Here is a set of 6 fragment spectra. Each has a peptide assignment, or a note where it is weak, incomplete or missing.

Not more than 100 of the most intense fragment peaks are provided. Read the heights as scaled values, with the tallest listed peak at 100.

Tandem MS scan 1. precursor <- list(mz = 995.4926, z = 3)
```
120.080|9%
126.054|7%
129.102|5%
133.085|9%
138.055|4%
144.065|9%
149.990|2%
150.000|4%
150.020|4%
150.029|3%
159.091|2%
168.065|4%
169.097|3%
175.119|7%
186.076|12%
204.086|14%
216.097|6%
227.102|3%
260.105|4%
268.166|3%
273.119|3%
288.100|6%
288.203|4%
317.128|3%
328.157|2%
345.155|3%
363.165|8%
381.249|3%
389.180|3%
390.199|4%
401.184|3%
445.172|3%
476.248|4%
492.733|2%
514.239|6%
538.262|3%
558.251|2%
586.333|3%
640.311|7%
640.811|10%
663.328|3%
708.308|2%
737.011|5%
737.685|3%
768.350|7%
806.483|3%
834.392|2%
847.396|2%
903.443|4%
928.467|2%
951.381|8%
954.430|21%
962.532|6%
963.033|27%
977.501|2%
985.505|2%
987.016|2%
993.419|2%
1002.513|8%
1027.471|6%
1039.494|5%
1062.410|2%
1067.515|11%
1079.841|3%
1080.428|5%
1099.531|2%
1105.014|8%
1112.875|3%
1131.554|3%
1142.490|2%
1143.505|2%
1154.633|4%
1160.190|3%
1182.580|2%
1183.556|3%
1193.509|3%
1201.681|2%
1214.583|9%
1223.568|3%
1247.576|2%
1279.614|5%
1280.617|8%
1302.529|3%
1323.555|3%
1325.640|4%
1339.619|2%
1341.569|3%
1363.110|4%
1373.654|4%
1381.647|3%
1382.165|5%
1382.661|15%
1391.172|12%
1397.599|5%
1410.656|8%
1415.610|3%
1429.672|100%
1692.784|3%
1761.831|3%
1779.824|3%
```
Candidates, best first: {"LKGIEEEEILPGFILC(cam)DPSNLC(cam)HSGR at M+1": "85%"}
Modified residues: carbamidomethylation on C16 and carbamidomethylation on C22 | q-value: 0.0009
Peak identities:
immonium F 120.080
y1 175.119
y9 1027.471
y9++ 514.239
y12-H2O 1397.599
b10 1154.633
y12 1415.610
y11 1302.529
b8 928.467
y12++ 708.308
y10 1142.490

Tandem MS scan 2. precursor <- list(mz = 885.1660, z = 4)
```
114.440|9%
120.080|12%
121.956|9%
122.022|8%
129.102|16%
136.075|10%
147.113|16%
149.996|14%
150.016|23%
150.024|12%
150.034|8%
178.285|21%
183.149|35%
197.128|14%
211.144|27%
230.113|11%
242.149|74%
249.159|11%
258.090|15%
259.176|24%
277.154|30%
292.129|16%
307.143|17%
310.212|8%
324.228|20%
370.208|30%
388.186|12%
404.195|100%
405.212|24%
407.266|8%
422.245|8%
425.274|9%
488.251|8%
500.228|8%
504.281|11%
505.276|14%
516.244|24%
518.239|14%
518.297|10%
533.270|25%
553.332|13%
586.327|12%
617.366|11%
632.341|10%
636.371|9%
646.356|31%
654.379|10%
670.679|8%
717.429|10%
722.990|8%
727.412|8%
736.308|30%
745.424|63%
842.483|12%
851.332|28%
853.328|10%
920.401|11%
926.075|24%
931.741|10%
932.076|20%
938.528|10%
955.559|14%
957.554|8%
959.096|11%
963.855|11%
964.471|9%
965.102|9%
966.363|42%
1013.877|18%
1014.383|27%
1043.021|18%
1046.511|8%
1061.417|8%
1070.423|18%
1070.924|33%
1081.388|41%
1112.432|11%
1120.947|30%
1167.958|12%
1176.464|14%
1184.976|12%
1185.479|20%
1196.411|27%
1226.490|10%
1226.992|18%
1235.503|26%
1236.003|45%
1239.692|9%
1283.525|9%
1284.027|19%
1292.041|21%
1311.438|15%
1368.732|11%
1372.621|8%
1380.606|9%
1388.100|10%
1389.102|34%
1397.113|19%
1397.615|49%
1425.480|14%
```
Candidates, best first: {"GALQYLVPILTQTLTKQDENDDDDDW(diox)NPC(cam)K": "90%"}
Modified residues: dioxidation on W26 and carbamidomethylation on C29
Peak identities:
y3 404.195
b3 242.149
b7 745.424
y23++ iso1 1397.615
y20++ iso1 1236.003
y7 966.363
y8 1081.388
PI-CO internal 183.149
y17++ iso1 1070.924
b6 646.356
YL internal 277.154
b4 370.208
y5 736.308
y18++ 1120.947
y6 851.332
y9 1196.411
y16++ iso1 1014.383
PI internal 211.144
y20++ 1235.503
b5 533.270
b5-NH3 516.244
LQY internal 405.212
y21++ 1292.041
PIL internal 324.228
y19++ iso1 1185.479
y23+++ iso1 932.076
y23++ 1397.113
y21-NH3++ iso1 1284.027
y16++ 1013.877
y20-NH3++ 1226.992
y17++ 1070.423
y2 307.143
y1-H2O 129.102
y1 147.113
QY internal 292.129
y10 1311.438
PC(cam) internal 258.090
b9 955.559
y4 518.239
y19-NH3++ 1176.464
VP internal 197.128
y11 1425.480
a5 505.276
PILTQ internal 553.332
b8 842.483
y19++ 1184.976
TQ internal 230.113
QYLV internal 504.281
YL-CO internal 249.159
y18-NH3++ 1112.432
y23+++ 931.741
b9-NH3 938.528
immonium Y 136.075
y23-H2O++ 1388.100
PILTQT internal 654.379
a7 717.429
y20-H2O++ 1226.490
LQYL internal 518.297
PILT internal 425.274
y21-NH3++ 1283.525
y4-H2O 500.228
b7-H2O 727.412
LVP internal 310.212
y17-H2O++ 1061.417

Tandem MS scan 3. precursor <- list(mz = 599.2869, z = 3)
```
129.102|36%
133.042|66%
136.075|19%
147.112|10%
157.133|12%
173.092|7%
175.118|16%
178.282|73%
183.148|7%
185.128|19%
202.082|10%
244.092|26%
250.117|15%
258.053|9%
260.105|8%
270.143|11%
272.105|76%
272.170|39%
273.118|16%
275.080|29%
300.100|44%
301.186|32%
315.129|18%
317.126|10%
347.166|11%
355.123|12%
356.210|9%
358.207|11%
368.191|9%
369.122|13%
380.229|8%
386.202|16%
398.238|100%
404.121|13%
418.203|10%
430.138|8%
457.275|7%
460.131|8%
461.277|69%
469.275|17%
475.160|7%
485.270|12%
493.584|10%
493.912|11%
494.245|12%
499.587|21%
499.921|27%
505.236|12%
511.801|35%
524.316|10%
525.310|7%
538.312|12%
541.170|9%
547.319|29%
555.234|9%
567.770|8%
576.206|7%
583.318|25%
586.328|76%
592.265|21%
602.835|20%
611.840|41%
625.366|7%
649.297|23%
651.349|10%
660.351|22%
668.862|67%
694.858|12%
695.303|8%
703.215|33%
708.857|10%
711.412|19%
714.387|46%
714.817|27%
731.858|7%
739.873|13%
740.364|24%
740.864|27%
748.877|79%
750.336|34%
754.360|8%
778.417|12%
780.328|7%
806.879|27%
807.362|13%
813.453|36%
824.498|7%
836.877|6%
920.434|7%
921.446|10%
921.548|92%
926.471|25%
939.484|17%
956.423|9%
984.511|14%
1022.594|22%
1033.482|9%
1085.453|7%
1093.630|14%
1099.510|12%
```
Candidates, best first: {"C(pyrocam)GVC(cam)NEATPIKNAPPGK": "70%"}
Peak identities:
y4 398.238
y9 921.548
y14++ 748.877
a3 272.105
y9++ 461.277
y13++ 668.862
immonium C(cam) 133.042
b3 300.100
y12++ 611.840
y1-H2O 129.102
y10++ 511.801
b6 703.215
y3 301.186
C(cam)N internal 275.080
y11++ 547.319
y14+++ iso1 499.921
y14-NH3++ iso1 740.864
NE internal 244.092
y6 583.318
y14-NH3++ 740.364
y10 1022.594
y13-NH3++ 660.351
y14+++ 499.587
y12-H2O++ 602.835
y7 711.412
NEA internal 315.129
y5 469.275
y11 1093.630
y14-H2O++ 739.873
C(cam)NE internal 404.121
y11-H2O++ 538.312
ATP internal 270.143
PIKNA internal 524.316
y1 147.112
GVC(cam) internal 317.126
y7++ 356.210
b4 460.131
y4-H2O 380.229
VC(cam) internal 260.105
AT internal 173.092
C(cam)NEA internal 475.160
y8 824.498

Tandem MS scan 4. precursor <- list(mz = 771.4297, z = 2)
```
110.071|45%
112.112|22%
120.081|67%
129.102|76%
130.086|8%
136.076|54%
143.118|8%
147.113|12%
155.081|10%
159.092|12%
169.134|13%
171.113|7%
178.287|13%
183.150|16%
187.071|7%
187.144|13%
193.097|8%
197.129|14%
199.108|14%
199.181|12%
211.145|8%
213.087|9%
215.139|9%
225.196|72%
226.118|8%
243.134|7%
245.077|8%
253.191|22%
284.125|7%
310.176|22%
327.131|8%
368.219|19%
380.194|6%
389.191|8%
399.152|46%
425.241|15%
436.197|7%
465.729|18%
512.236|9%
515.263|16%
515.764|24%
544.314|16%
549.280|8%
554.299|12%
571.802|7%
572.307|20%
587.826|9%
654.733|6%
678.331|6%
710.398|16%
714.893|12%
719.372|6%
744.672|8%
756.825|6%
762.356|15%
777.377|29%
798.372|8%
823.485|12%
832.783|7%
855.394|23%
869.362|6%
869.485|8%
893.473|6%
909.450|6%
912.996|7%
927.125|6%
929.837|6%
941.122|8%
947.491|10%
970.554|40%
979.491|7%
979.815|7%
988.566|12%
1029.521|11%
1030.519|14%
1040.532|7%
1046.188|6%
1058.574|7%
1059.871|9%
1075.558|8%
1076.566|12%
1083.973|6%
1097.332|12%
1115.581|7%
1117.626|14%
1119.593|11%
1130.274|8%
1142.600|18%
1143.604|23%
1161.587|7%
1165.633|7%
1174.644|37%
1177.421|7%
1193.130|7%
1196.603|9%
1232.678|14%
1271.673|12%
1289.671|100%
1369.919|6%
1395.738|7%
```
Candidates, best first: {"(+26)-LLDGFFIRPFYK": "65%"}
Peak identities:
y10 1289.671
y1-H2O 129.102
a2 225.196
immonium F 120.081
immonium Y 136.076
y7 970.554
y9 1174.644
a1 112.112
b2 253.191
y2 310.176
b5 572.307
b3 368.219
a5 544.314
y5 710.398
b4 425.241
b10 1232.678
y8 1117.626
b8 988.566
y4 554.299
y1 147.113
y6 823.485
y9++ 587.826
y1-NH3 130.086
b11 1395.738
b6 719.372

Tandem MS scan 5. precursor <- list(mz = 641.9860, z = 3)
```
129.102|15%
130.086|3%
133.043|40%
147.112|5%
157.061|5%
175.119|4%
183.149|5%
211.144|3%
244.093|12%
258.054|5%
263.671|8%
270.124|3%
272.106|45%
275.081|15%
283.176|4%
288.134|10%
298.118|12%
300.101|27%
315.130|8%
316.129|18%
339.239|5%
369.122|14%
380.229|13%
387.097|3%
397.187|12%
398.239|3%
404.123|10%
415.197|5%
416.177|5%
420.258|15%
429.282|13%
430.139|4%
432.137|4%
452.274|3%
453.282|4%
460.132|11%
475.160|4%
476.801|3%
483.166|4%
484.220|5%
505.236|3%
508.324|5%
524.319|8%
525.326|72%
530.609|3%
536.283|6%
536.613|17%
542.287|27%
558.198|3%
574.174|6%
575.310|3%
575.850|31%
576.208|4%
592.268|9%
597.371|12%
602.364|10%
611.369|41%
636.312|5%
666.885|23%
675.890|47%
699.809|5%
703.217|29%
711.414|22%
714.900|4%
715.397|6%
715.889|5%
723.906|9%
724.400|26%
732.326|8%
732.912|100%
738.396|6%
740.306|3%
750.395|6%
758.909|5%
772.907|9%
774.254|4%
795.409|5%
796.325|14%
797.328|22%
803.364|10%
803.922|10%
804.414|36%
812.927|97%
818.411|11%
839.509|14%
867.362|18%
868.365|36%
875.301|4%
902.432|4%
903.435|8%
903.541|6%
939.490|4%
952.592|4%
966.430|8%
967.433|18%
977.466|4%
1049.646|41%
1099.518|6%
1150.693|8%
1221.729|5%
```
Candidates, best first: {"C(pyrocam)GVC(cam)NEATPIKNAPPGKK": "70%"}
Peak identities:
y14++ 732.912
y15++ 812.927
y10++ 525.326
y13++ 675.890
a3 272.106
y12++ 611.369
y10 1049.646
immonium C(cam) 133.043
y15-NH3++ 804.414
y11++ 575.850
b6 703.217
y15+++ 542.287
b3 300.101
y14-NH3++ 724.400
y13-H2O++ 666.885
y7 711.414
y1-H2O 129.102
C(cam)N internal 275.081
y8++ 420.258
y8 839.509
PPGK internal 380.229
y4 429.282
y6 597.371
NE internal 244.093
b4 460.132
y12-H2O++ 602.364
C(cam)NE internal 404.123
y15-H2O++ 803.922
y14-H2O++ 723.906
PIKNA internal 524.319
NEA internal 315.130
y5++ 263.671
y11 1150.693
b5 574.174
NEAT internal 416.177
y1 147.112
PI-CO internal 183.149
parent-NH3+++ 636.312
b13++ 699.809
PIK internal 339.239
y12 1221.729
b7 774.254
C(cam)NEA internal 475.160
PIKN internal 453.282
b8 875.301
PGK internal 283.176
a4 432.137
y9 952.592
y9++ 476.801
PI internal 211.144
y1-NH3 130.086
y16+++ 575.310

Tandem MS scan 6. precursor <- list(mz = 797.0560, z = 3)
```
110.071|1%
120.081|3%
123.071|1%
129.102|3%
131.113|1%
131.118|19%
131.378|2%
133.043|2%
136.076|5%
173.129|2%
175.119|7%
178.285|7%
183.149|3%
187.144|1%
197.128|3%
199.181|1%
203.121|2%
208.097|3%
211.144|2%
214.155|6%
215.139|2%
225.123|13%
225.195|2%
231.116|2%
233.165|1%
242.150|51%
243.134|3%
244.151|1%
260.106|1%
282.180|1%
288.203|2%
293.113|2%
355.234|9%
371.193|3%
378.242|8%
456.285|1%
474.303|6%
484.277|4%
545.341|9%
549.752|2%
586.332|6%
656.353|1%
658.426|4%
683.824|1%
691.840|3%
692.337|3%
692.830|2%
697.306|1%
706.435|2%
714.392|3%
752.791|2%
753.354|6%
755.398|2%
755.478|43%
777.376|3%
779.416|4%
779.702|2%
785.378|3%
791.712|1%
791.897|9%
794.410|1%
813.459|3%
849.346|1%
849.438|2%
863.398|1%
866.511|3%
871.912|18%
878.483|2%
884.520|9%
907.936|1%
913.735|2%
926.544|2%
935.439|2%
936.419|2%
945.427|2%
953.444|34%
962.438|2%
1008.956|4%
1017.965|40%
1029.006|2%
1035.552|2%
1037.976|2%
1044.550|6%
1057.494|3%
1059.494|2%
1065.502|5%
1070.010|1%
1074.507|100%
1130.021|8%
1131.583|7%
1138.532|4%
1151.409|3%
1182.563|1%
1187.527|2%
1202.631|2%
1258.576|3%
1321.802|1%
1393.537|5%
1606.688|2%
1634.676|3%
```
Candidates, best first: none found

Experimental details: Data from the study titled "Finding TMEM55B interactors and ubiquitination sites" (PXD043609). Sampled organism(s): Homo sapiens. The study asks how the lysosomal protein TMEM55B coordinates cellular responses to oxidative stress. GFP-tagged TMEM55B (wild type or the PPXY-motif mutant P66A) was immunoprecipitated from U2OS cells treated with or without sodium arsenite, and the interactors and ubiquitination sites of TMEM55B were identified by mass spectrometry. Protease: trypsin. For these measurements the instrument was Orbitrap Fusion Lumos and fragmentation was done by HCD.